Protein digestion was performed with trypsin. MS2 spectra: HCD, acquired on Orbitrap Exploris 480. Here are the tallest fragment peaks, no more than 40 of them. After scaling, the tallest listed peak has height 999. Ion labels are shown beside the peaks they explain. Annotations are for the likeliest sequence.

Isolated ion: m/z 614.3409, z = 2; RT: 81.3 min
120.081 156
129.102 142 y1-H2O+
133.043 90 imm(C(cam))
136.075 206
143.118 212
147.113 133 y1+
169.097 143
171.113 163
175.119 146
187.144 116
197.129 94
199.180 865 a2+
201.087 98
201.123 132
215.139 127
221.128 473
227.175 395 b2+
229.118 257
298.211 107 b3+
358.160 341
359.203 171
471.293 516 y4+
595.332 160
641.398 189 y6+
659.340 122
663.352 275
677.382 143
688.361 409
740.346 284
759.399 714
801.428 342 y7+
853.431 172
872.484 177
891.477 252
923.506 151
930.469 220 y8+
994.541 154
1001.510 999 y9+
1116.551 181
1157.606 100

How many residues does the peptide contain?
11 residues long.

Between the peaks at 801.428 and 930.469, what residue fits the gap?
The gap equals 129.041 and corresponds to glutamate (E), which has a residue mass of 129.043.

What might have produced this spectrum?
{"LIAEC[Carbamidomethyl]GLPNLK": "99%"}
Likely also present: IDEIAGEVLDR/2 at m/z 615.32, with 175.119 (y1+) | 229.118 (b2+) | 358.160 (b3+) | 688.361 (y6+) | 759.399 (y7+) | 872.484 (y8+) | 1116.551 (y10+)